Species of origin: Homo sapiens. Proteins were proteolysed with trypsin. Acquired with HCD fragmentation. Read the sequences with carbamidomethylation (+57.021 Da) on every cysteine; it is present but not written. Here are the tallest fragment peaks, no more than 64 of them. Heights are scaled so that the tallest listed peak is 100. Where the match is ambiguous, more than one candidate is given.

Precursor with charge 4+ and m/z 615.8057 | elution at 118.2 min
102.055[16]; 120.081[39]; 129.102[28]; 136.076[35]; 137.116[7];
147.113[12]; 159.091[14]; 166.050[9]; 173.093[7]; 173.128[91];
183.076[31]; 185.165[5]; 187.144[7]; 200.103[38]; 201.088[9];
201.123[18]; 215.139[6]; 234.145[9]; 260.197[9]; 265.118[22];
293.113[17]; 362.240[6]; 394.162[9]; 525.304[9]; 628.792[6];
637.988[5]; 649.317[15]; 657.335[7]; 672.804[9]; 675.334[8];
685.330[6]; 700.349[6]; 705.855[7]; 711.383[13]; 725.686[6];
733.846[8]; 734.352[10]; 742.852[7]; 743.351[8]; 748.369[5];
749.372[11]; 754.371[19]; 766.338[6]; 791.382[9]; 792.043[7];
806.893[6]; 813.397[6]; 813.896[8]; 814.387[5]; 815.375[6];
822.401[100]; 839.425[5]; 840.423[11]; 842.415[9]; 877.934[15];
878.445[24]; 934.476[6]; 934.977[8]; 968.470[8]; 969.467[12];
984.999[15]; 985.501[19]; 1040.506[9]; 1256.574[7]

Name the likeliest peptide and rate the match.
AQYETIAAKN[Deamidated]ISEAEEWYKSK
Confidence: secure, 99%

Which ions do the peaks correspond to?
147.11 → y1 +K
234.15 → y2 +S
362.24 → y3 +K
525.30 → y4 +Y
711.38 → y5 +W
840.42 → y6 +E
969.47 → y7 +E
1040.51 → y8 +A
1256.57 → y10 +SE
628.79 → y10++
685.33 → y11++ +I
742.85 → y12++ +N[Deamidated]
806.89 → y13++ +K
842.42 → y14++ +A
877.93 → y15++ +A
934.48 → y16++ +I
985.00 → y17++ +T
754.37 → y19+++ +YE
200.10 → b2 +AQ
129.10 → y1-H2O
733.85 → y12-H2O++
183.08 → b2-NH3
173.09 → internal EA-CO
173.13 → internal IS-CO
187.14 → internal TI-CO
201.09 → internal EA
201.12 → internal IS
215.14 → internal TI
265.12 → internal YE-CO
293.11 → internal YE
394.16 → internal YET
102.06 → imm. E
136.08 → imm. Y
159.09 → imm. W
734.35 → y12-H2O++ isotope
743.35 → y12++ isotope
934.98 → y16++ isotope
985.50 → y17++ isotope

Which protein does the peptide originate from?
Desmin (DES, P17661), residues 279 to 299.

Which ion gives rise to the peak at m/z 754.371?
Peak m/z 754.371 -> y19+++: the last 19 residues (YETIAAKNISEAEEWYKSK), charge 3+.

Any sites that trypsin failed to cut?
2 skipped, after K9 and K19.